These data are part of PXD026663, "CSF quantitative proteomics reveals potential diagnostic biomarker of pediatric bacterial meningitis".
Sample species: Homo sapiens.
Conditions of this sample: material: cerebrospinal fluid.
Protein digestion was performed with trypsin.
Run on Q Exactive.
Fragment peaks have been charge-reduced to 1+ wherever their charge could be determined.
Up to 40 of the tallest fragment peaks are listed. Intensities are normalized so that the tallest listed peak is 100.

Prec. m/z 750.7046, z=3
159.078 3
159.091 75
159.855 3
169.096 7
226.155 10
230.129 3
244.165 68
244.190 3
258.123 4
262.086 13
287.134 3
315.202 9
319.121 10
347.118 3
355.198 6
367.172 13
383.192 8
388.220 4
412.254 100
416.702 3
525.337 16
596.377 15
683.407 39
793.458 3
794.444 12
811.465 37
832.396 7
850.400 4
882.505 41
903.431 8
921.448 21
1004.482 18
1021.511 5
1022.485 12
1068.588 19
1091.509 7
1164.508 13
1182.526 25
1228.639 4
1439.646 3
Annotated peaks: 244.165 [y2 +PK], 315.202 [y3 +A], 412.254 [y4 +P], 525.337 [y5 +L], 596.377 [y6 +A], 683.407 [y7 +S], 811.465 [y8 +Q], 882.505 [y9 +A], 1068.588 [y10 +W], 159.078 [b2 +GT], 367.172 [b4 +AH], 850.400 [b9], 921.448 [b10 +A], 1022.485 [b11 +T], 1182.526 [b12 +C[+57.0215]], 1439.646 [b14 +WA], 226.155 [y2-H2O], 793.458 [y8-H2O], 794.444 [y8-NH3], 832.396 [b9-H2O], 416.702 [b9-H2O²⁺], 903.431 [b10-H2O], 1004.482 [b11-H2O], 1164.508 [b12-H2O], 169.096 [int PA], 230.129 [int WA-CO], 258.123 [int WA], 262.086 [int TC[+57.0215]], 287.134 [int AQS], 319.121 [int C[+57.0215]W-CO], 347.118 [int C[+57.0215]W], 383.192 [int PGEV], 159.091 [imm(W)]
Proposed peptide: GTAHPGEVTATC[+57.0215]WAQSALPAPK
Est. probability: 99%
Modified residues: carbamidomethylation on C12 | Calculated monoisotopic mass: 2249.0899 Da | Precursor mass error: +0.9 ppm | Backbone bonds with an ion: 14 of 21 | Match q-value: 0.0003 | From protein: Transmembrane protein 132A (TMEM132A, Q24JP5) | Residues: 654-675 | Precursor neutral mass: 2249.092 Da